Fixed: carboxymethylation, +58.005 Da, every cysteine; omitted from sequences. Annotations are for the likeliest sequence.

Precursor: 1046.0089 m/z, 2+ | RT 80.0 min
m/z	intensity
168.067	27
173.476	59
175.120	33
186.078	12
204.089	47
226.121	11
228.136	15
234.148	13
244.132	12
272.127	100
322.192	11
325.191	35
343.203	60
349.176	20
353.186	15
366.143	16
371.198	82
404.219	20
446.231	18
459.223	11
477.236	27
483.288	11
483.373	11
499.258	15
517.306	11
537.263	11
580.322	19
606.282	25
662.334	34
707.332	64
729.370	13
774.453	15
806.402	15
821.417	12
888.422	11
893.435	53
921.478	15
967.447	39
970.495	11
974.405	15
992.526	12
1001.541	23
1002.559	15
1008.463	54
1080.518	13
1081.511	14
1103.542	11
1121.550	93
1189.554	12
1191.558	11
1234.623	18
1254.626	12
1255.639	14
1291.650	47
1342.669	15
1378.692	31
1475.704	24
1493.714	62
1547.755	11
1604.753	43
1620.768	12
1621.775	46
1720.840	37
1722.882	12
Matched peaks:
- y2 +SK, 234.148
- y3 +D, 349.176
- y4 +Q, 477.236
- y5 +E, 606.282
- y6 +T, 707.332
- y7 +V, 806.402
- y8 +S, 893.435
- y9 +D, 1008.463
- y10 +L, 1121.550
- y11 +I, 1234.623
- y12 +G, 1291.650
- y13 +S, 1378.692
- y14 +S(+27.99), 1493.714
- y15 +Q, 1621.775
- y16 +V, 1720.840
- b3 +VDG, 272.127
- b4 +V, 371.198
- b10, 970.495
- y4-H2O, 459.223
- y10-H2O, 1103.542
- y14-H2O, 1475.704
- y15-NH3, 1604.753
- b4-H2O, 353.186
- b6-H2O, 580.322
- a3, 244.132
- a4, 343.203
- VQ internal, 228.136
Ranking:
1. VDGVVQS(+27.99)SGILDSVTEQDSK	85%
Molecular formula: C86H143N23O37; Calculated mass: 2090.0015 Da; Matched intensity: 60%; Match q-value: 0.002; Measured neutral mass: 2090.003 Da; Residues whose order the peaks leave open: V1-G3, S19-K20

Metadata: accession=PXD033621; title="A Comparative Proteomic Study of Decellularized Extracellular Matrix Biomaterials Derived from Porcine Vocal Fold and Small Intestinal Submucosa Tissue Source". Organism: Sus scrofa. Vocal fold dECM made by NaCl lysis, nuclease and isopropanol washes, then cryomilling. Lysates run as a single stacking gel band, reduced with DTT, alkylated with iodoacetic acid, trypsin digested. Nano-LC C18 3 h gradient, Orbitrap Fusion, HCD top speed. Conditions of this sample: material: small intestinal submucosa; treatment: decellularized (commercial). Digestion was done with trypsin. Spectra from Orbitrap Fusion.